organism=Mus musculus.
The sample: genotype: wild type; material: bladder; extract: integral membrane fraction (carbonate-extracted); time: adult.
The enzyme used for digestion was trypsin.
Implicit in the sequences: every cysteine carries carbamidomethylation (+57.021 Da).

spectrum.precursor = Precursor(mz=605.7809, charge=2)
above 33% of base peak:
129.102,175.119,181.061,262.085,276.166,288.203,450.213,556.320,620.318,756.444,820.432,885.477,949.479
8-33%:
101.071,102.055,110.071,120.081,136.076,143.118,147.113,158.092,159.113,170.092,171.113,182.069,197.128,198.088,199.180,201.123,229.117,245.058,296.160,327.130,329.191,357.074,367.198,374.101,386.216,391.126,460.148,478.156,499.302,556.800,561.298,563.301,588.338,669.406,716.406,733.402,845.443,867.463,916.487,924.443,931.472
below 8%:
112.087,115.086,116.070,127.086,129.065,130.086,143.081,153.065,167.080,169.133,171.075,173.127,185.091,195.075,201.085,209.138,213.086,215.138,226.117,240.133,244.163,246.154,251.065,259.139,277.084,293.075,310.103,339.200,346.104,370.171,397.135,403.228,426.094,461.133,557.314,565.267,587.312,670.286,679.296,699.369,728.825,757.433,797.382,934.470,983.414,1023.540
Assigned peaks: 175.119 is y1, 246.154 is y2, 450.213 is y4, 563.301 is y5, 620.318 is y6, 733.402 is y7, 367.198 is y7 2+, 820.432 is y8, 949.479 is y9, 262.085 is b2, 391.126 is b3, 478.156 is b4, 158.092 is y1-NH3, 329.191 is y3-CH4SO, 386.216 is y4-CH4SO, 499.302 is y5-CH4SO, 556.320 is y6-CH4SO, 669.406 is y7-CH4SO, 885.477 is y9-CH4SO, 931.472 is y9-H2O, 198.088 is b2-CH4SO, 245.058 is b2-NH3, 327.130 is b3-CH4SO, 374.101 is b3-NH3, 460.148 is b4-H2O, 461.133 is b4-NH3, 102.055 is imm. E, 112.087 is imm. R-NH3
ID: NM[+15.9949]ESIGLGM[+15.9949]AR (99%)
Chemical formula: C47H83N15O18S2; Calculated monoisotopic mass: 1209.5482 Da; Mass error: -0.8 ppm; Cleavages seen: 8 of 10; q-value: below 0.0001; From protein: Uroplakin-2 (Upk2, P38575); Residues: 142-152; Species: Mus musculus; Neutral mass: 1209.547 Da